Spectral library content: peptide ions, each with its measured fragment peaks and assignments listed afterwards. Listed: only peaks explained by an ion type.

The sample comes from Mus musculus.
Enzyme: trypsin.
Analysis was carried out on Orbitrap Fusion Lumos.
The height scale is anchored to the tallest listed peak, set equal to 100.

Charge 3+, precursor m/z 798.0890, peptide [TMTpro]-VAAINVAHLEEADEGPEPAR
110.072  100 = H immonium
175.120  17 = y1
209.105  7 = internal AH
223.157  16 = internal HL-CO
251.153  10 = internal HL
305.218  8 = tag ion
326.183  14 = y3-NH3
343.211  20 = y3
404.285  18 = b1
475.324  19 = b2
540.831  10 = b8^2
546.359  57 = b3
552.282  6 = y5-NH3
626.322  27 = y6
659.445  31 = b4
755.374  34 = y7
773.489  71 = b5
872.559  21 = b6
941.449  16 = y9
943.590  42 = b7
1070.489  7 = y10
1181.515  12 = y11-H2O
1199.529  28 = y11
1312.605  26 = y12
1313.612  27 = y12 13C
Confidence: confident, 99%

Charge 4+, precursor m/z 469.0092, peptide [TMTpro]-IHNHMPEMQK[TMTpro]
101.072  21 = Q immonium
104.053  65 = M immonium
110.072  96 = H immonium
199.110  9 = internal PE-CO
227.105  18 = internal PE
278.187  10 = b2^2
305.218  26 = tag ion
335.204  16 = b3^2
388.542  8 = b7^3
390.299  12 = a1
395.221  12 = b4-NH3^2
403.735  98 = b4^2
418.298  22 = b1
451.321  100 = y1
555.364  16 = b2
562.354  28 = y2-NH3
579.382  17 = y2
641.408  7 = a3
669.402  48 = b3
806.449  10 = b4
Confidence: confident, 99%

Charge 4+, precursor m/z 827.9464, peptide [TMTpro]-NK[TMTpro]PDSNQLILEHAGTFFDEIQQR
101.071  14 = Q immonium
102.055  17 = E immonium
110.072  100 = H immonium
120.081  9 = F immonium
175.119  14 = y1
230.114  18 = internal AGT
300.119  8 = internal PDS
305.216  16 = tag ion
426.285  37 = b2^2
532.326  29 = b4^2
544.321  12 = y4
575.841  10 = b5^2
632.864  20 = b6^2
633.365  21 = b6^2 13C
673.364  36 = y5
696.892  83 = b7^2
753.436  73 = b8^2
809.978  31 = b9^2
866.524  9 = b10^2
867.020  12 = b10^2 13C
935.462  14 = y7
1082.535  15 = y8
1240.602  37 = y10
1241.601  40 = y10 13C
1311.642  27 = y11
1312.640  32 = y11 13C
1448.700  9 = y12
1449.695  12 = y12 13C
Confidence: confident, 99%